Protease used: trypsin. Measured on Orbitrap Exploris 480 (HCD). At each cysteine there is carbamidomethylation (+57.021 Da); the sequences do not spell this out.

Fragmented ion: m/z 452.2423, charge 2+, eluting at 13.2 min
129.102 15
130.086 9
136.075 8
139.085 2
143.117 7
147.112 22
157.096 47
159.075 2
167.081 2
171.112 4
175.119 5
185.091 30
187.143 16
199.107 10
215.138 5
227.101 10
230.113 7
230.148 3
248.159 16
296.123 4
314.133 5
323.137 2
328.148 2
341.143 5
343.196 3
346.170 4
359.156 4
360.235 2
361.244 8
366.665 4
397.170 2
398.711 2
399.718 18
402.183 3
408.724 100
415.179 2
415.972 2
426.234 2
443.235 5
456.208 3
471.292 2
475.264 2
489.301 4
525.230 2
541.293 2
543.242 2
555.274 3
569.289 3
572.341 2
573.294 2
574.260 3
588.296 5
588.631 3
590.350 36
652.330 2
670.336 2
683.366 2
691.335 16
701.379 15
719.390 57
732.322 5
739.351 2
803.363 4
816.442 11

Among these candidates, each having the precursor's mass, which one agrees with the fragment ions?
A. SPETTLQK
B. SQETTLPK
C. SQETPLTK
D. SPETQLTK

Which one? D, SPETQLTK. b and y ions that find a matching peak: 9 for A, 3 for B, 6 for C and 12 for D.

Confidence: 99%
Identified fragments:
129.102,y1-H2O
130.086,y1-NH3
147.112,y1
157.096,a2
167.081,b2-H2O
185.091,b2
187.143,internal LT-CO
199.107,internal PE-CO
215.138,internal LT
227.101,internal PE
230.113,internal TQ
230.148,y2-H2O
248.159,y2
296.123,b3-H2O
314.133,b3
328.148,internal PET
341.143,internal ETQ-H2O
343.196,internal TQL
359.156,internal ETQ
361.244,y3
397.170,b4-H2O
399.718,y7-H2O^2
408.724,y7^2
415.179,b4
443.235,precursor-H2O^2
456.208,internal PETQ
471.292,y4-H2O
489.301,y4
525.230,b5-H2O
543.242,b5
569.289,internal PETQL
572.341,y5-H2O
590.350,y5
670.336,internal PETQLT
701.379,y6-H2O
719.390,y6
739.351,b7-H2O
816.442,y7